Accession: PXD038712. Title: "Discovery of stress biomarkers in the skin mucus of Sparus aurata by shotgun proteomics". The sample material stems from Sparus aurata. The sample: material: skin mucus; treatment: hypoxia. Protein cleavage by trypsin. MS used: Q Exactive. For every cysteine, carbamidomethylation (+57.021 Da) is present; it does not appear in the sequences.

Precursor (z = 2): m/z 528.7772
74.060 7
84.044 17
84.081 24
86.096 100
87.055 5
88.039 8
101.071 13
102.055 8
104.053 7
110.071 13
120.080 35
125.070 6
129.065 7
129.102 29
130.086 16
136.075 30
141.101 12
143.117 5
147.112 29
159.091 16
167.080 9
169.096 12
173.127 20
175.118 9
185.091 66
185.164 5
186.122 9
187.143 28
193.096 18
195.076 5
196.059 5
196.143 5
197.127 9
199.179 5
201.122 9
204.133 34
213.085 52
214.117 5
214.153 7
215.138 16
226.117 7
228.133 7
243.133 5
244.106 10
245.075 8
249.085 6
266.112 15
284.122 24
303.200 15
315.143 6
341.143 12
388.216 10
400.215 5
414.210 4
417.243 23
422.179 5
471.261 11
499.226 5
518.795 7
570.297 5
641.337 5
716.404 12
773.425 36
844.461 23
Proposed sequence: DPAGWLNVGK
Assignment confidence: very strong, 99%
Close rivals: none found
Mods: none | Formula: C48H73N13O14 | Mass error: -0.1 ppm | Share of listed intensity explained: 67% | Bonds covered: 8 of 9 | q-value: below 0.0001 | Protein match: Cadherin-1 (CDH1, A0A0E3DBY0) | Protein's organism: Sparus aurata | Residues whose order the peaks leave open: W5-L6
Annotated peaks:
84.081: imm. K-NH3
86.096: imm. L/I
87.055: imm. N
88.039: a1
101.071: int(AG-CO)
129.065: int(AG)
129.102: y1-H2O
130.086: y1-NH3
141.101: int(PA-CO)
147.112: y1
159.091: imm. W
169.096: int(PA)
185.091: a2
186.122: y2-H2O
195.076: b2-H2O
204.133: y2
213.085: b2
214.117: int(NV)
226.117: int(PAG)
228.133: int(LN)
244.106: int(GW)
266.112: b3-H2O
284.122: b3
303.200: y3
315.143: int(AGW)
341.143: b4
400.215: y4-NH3
414.210: int(WLN)
417.243: y4
471.261: y9^2+
716.404: y6
773.425: y7
844.461: y8